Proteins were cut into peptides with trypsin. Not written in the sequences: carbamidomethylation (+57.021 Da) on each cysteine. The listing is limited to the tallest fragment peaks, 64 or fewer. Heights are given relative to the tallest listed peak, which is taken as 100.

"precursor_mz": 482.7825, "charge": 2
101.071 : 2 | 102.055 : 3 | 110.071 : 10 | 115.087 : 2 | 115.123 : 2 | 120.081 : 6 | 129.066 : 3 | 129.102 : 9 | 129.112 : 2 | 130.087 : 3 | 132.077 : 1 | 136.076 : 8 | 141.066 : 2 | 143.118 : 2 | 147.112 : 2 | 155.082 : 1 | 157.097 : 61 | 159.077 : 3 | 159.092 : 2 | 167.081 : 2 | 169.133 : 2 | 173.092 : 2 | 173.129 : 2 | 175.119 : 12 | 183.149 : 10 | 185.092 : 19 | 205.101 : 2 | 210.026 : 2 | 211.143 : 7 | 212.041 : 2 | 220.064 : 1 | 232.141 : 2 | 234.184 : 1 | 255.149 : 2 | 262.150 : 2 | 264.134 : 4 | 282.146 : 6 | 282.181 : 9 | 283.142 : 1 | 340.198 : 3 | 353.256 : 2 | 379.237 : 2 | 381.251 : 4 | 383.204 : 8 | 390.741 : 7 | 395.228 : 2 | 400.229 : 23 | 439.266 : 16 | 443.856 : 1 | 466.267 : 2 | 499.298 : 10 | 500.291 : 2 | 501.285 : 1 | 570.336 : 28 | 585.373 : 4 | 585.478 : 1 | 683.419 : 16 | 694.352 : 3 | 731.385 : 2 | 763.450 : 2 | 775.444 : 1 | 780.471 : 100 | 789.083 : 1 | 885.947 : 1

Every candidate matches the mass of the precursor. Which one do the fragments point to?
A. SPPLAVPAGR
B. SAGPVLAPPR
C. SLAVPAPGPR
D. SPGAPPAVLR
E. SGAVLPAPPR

A - SPPLAVPAGR. Matched b and y ions per candidate: 13 for A, 3 for B, 2 for C, 5 for D and 2 for E.

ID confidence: very strong
Assignments:
- AG-CO internal, 101.071
- AG internal, 129.066
- immonium R, 129.112
- a2, 157.097
- b2-H2O, 167.081
- y1, 175.119
- PL-CO internal, 183.149
- b2, 185.092
- PL internal, 211.143
- y2, 232.141
- b3-H2O, 264.134
- b3, 282.146
- PLA internal, 282.181
- PLAV internal, 381.251
- y4-NH3, 383.204
- y8^2, 390.741
- b4, 395.228
- y4, 400.229
- y9^2, 439.266
- b5, 466.267
- y5, 499.298
- y6, 570.336
- y7, 683.419
- y8-NH3, 763.450
- y8, 780.471